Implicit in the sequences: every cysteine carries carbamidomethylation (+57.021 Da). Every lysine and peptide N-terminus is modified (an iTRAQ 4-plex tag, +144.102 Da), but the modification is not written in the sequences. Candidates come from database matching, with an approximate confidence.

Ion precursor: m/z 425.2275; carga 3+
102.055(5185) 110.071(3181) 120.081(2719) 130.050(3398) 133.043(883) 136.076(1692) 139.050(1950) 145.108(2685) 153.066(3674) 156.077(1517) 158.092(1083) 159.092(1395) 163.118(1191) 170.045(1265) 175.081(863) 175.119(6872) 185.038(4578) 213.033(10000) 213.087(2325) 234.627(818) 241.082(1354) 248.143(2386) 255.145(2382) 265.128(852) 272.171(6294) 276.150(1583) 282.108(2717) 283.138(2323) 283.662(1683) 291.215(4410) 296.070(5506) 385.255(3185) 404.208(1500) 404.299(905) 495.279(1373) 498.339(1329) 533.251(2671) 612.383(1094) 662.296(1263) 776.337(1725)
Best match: MQEENIIPR
Match confidence: confident, 99%
Backbone bonds with an ion: 8 of 8
From protein: Leucine-rich PPR motif-containing protein, mitochondrial (Lrpprc, Q6PB66)
Residues: 980-988
Taxon: Mus musculus
Residues the ladder does not order: none
Labelled peaks:
102.06,E immonium
145.11,whole tag
158.09,y1-NH3
175.12,y1
255.15,y2-NH3
272.17,y2
276.15,b1
385.26,y3
404.21,b2
498.34,y4
533.25,b3
612.38,y5
662.30,b4
776.34,b5

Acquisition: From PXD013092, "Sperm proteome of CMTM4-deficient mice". This sample is of Mus musculus origin. Recorded for this sample: material: sperm; itraq mix: Cmtm4 knockout and wild type. Digestion enzyme: trypsin. Spectra from Q Exactive.